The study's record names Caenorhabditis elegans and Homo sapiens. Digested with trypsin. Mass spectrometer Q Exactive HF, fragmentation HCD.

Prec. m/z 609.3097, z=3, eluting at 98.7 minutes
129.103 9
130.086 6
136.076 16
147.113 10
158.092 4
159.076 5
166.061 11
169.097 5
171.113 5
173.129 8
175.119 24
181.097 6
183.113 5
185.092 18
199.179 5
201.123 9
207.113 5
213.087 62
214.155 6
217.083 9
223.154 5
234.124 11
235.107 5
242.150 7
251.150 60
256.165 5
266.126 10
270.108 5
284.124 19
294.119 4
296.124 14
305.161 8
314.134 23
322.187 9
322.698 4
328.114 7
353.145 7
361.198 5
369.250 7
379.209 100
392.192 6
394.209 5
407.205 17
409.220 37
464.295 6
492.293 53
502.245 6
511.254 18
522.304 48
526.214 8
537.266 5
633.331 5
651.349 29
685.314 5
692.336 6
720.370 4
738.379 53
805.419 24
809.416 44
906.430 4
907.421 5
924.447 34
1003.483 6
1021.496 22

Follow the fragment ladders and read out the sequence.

With a charge of 3+, the precursor at m/z 609.3097 amounts to 1824.907 Da as a neutral molecule.

y series from the C-terminal end, starting value H2O + H+ (19.018):
y1 175.119: +156.101 = R
y2 322.187: +147.068 = F
y3 409.220: +87.033 = S
y4 522.304: +113.084 = L/I
y5 651.349: +129.045 = E
y6 738.379: +87.030 = S
y7 809.416: +71.037 = A
y8 924.447: +115.031 = D
y9 1021.496: +97.049 = P
From the last y ion to the whole peptide (MH+): 804.42 = a gap, left open

Beginning at a proton (1.007), read the b ions from the N-terminus:
b2 251.150: +250.143 = a gap that may be H + L/I (this step gives no order)
b3 379.209: +128.059 = Q
b4 492.293: +113.084 = L/I
b(n) 805.419: +313.126 = a gap, left open

These singly charged ions give only part of the sequence: <250.143>QL<313.126>PDASELSFR. Leu and Ile weigh the same, so both are written L.

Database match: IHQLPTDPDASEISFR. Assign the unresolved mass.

Gap 250.143 -> IH (250.143)
Gap 313.126 -> PTD (313.127)
The whole peptide comes to 1824.901 Da, against 1824.907 measured.

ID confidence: almost certain, 99%
Annotated peaks:
mz,ion
175.119,y1
322.187,y2
409.220,y3
522.304,y4
651.349,y5
738.379,y6
809.416,y7
924.447,y8
1021.496,y9
511.254,y9(2+)
251.150,b2
379.209,b3
492.293,b4
805.419,b7
158.092,y1-NH3
305.161,y2-NH3
392.192,y3-NH3
633.331,y5-H2O
720.370,y6-H2O
906.430,y8-H2O
907.421,y8-NH3
1003.483,y9-H2O
502.245,y9-H2O(2+)
361.198,b3-H2O
394.209,b7-H2O(2+)
223.154,a2
464.295,a4
159.076,internal-AS
173.129,internal-IS-CO
183.113,internal-IS-H2O
185.092,internal-DP-CO
201.123,internal-IS
207.113,internal-SF-CO
213.087,internal-DP
214.155,internal-QL-CO
217.083,internal-TD
235.107,internal-SF
242.150,internal-QL
266.126,internal-HQ
284.124,internal-PDA
296.124,internal-PTD-H2O
314.134,internal-PTD
328.114,internal-DPD
526.214,internal-PTDPD